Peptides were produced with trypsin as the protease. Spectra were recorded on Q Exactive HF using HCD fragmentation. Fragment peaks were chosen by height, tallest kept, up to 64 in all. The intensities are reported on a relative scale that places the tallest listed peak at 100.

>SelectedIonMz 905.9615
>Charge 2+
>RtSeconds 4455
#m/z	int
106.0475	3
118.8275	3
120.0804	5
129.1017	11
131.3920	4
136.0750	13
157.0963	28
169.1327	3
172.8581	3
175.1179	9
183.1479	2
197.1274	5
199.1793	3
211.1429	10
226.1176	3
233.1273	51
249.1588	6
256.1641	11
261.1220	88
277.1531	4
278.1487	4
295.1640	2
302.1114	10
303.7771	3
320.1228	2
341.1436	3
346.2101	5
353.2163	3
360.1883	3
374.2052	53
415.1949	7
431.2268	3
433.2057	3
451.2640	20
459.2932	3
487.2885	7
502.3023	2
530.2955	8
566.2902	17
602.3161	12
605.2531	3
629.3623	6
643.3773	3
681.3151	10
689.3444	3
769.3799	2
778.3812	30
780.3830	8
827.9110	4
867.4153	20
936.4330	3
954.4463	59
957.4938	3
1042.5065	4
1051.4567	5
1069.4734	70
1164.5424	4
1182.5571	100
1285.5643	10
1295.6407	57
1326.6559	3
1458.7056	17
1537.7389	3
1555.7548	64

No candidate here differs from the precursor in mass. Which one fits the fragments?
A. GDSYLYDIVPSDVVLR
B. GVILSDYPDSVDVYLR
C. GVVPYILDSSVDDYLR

C. The b and y ions that match come to 1 for A, 4 for B and 18 for C.

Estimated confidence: very strong
Labelled peaks:
m/z 129.1017: a2
m/z 136.0750: imm(Y)
m/z 157.0963: b2
m/z 169.1327: int(VP-CO)
m/z 175.1179: y1
m/z 197.1274: int(VP)
m/z 233.1273: int(PY-CO)
m/z 249.1588: int(YI-CO)
m/z 256.1641: b3
m/z 261.1220: int(PY)
m/z 277.1531: int(YI)
m/z 353.2163: b4
m/z 360.1883: int(VPY)
m/z 374.2052: int(PYI)
m/z 451.2640: y3
m/z 487.2885: int(PYIL)
m/z 566.2902: y4
m/z 602.3161: int(PYILD)
m/z 629.3623: b6
m/z 681.3151: y5
m/z 689.3444: int(PYILDS)
m/z 769.3799: y13-H2O²⁺
m/z 778.3812: y13²⁺
m/z 780.3830: y6
m/z 827.9110: y14²⁺
m/z 867.4153: y7
m/z 936.4330: y8-H2O
m/z 954.4463: y8
m/z 1051.4567: y9-H2O
m/z 1069.4734: y9
m/z 1164.5424: y10-H2O
m/z 1182.5571: y10
m/z 1295.6407: y11
m/z 1458.7056: y12
m/z 1537.7389: y13-H2O
m/z 1555.7548: y13